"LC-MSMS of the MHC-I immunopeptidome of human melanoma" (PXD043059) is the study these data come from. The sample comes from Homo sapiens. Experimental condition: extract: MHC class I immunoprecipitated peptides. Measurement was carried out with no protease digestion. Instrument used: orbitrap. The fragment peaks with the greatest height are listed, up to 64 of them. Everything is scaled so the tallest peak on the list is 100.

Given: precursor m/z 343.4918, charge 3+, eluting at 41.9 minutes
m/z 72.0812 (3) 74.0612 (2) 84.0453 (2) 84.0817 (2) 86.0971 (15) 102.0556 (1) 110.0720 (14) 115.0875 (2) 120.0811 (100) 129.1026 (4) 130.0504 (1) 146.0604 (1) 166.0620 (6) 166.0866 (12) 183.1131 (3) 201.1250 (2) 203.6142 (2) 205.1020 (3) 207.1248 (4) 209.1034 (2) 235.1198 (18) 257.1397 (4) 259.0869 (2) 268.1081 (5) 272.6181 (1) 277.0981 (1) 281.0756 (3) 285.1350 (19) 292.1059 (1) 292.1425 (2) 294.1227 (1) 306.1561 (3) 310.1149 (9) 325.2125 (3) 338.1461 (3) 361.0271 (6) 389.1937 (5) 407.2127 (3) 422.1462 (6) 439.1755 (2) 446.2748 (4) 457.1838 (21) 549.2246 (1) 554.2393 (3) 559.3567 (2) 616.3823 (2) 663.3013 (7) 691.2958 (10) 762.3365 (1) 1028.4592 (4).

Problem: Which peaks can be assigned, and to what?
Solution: y1 (166.09) | b2 (285.14) | b4 (457.18) | b5 (554.24) | b6 (691.30) | b7 (762.34) | b4-H2O (439.18) | a2 (257.14) | a6 (663.30) | precursor (1028.46) | int(PH-CO) (207.12) | int(HA) (209.10) | int(PH) (235.12) | int(PHA) (306.16) | int(HGD) (310.11) | Imm-T (74.06) | Imm-H (110.07) | Imm-F (120.08)

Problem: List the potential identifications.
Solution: FHGDPHATF (confidence 0.99)

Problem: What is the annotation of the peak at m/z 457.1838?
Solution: The peak at m/z 457.1838 is b4: the first 4 residues (FHGD), charge 1+.

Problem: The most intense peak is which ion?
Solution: Assignment for m/z 120.0811: Imm-F, i.e. the immonium ion of phenylalanine.